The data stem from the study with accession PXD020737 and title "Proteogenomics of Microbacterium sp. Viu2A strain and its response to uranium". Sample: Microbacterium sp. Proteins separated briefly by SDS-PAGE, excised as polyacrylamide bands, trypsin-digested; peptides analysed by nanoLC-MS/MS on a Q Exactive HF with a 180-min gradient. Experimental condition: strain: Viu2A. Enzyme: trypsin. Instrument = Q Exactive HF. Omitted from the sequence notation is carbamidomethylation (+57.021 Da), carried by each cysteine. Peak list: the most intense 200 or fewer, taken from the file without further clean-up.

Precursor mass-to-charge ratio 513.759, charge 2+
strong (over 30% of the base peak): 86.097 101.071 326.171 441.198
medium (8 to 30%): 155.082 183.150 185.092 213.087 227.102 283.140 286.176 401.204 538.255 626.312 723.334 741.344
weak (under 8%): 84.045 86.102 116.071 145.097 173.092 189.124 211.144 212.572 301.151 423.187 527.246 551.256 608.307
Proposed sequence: ATQPEVDPIG
ID confidence: confident
PTMs: none | Chemical formula: C44H71N11O17 | Monoisotopic mass: 1025.5029 Da | Share of listed intensity explained: 95% | Protein: ABC transporter substrate-binding protein (F6W70_15615, A0A4Y4B383) | Position in protein: 296-305 | Observed mass: 1025.503 Da | Order not shown by the fragments: A1-T2, P4-E5, I9-G10
Ions assigned:
m/z 189.124: y(2)
m/z 286.176: y(3)
m/z 401.204: y(4)
m/z 173.092: b(2)
m/z 301.151: b(3)
m/z 527.246: b(5)
m/z 626.312: b(6)
m/z 741.344: b(7)
m/z 155.082: b(2)-H2O
m/z 283.140: b(3)-H2O
m/z 608.307: b(6)-H2O
m/z 723.334: b(7)-H2O
m/z 145.097: a(2)
m/z 183.150: PI-CO internal
m/z 185.092: DP-CO internal
m/z 211.144: PI internal
m/z 213.087: DP internal
m/z 227.102: PE internal
m/z 326.171: PEV internal
m/z 441.198: PEVD internal
m/z 538.255: PEVDP internal
m/z 84.045: imm E-H2O
m/z 86.097: imm L/I
m/z 101.071: imm Q